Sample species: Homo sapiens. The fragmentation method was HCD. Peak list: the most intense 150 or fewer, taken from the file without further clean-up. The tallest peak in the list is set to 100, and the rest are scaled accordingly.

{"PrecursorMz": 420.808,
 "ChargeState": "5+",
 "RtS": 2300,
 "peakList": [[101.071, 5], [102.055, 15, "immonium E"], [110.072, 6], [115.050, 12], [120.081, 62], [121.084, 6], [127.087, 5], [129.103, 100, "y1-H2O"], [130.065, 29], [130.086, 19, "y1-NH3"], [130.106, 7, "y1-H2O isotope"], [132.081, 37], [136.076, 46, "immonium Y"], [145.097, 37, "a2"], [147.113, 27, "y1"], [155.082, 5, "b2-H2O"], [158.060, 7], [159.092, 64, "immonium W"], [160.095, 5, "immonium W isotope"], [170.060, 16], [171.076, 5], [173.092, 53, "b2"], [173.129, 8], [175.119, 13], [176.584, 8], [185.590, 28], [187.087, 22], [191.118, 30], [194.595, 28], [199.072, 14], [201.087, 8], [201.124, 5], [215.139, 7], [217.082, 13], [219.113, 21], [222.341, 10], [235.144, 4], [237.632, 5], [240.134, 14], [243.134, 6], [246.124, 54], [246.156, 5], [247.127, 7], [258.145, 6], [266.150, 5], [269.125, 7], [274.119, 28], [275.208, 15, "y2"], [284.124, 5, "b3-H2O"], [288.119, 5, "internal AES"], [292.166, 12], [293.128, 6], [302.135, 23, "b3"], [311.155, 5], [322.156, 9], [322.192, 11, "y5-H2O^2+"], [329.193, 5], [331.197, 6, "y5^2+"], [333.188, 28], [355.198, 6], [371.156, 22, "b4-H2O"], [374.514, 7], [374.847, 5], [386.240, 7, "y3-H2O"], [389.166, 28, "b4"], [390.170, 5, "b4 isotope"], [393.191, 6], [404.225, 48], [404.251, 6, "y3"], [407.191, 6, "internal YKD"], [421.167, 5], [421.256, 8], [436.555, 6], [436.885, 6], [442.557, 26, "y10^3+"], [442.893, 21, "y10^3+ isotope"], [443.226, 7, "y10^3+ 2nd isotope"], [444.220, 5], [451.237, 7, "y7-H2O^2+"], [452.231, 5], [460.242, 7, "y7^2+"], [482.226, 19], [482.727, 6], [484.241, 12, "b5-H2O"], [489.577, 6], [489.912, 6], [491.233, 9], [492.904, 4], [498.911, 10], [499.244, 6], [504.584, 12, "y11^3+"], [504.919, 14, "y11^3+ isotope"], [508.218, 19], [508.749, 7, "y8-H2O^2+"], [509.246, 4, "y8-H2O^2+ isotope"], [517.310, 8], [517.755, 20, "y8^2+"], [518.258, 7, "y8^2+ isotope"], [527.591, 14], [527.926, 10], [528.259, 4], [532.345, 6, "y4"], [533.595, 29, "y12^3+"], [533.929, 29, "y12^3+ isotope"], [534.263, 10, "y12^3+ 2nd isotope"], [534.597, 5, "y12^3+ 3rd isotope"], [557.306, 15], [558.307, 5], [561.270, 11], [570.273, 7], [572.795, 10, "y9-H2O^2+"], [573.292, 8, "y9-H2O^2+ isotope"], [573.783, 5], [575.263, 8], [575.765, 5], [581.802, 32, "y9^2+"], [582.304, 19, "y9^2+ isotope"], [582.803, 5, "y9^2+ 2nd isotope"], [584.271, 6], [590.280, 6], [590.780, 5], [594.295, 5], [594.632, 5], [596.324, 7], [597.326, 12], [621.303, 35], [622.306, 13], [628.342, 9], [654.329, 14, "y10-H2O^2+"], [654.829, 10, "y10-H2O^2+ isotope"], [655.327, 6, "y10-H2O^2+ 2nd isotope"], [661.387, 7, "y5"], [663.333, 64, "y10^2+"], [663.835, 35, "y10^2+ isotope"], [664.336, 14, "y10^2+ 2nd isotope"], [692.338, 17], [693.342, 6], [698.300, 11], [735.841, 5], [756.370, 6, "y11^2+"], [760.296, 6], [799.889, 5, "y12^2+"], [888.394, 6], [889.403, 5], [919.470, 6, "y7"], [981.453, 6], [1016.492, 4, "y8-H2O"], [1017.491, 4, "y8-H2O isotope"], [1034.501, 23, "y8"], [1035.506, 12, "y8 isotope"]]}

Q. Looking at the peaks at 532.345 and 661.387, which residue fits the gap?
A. The gap is 129.042, which matches glutamate (E), residue mass 129.043.

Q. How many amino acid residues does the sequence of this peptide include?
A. Its length is 17 residues.

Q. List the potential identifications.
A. TAESLSWYKDEEEKEKK (0.99)

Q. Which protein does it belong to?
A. Dynamin-2 (DNM2, P50570), residues 546 to 562.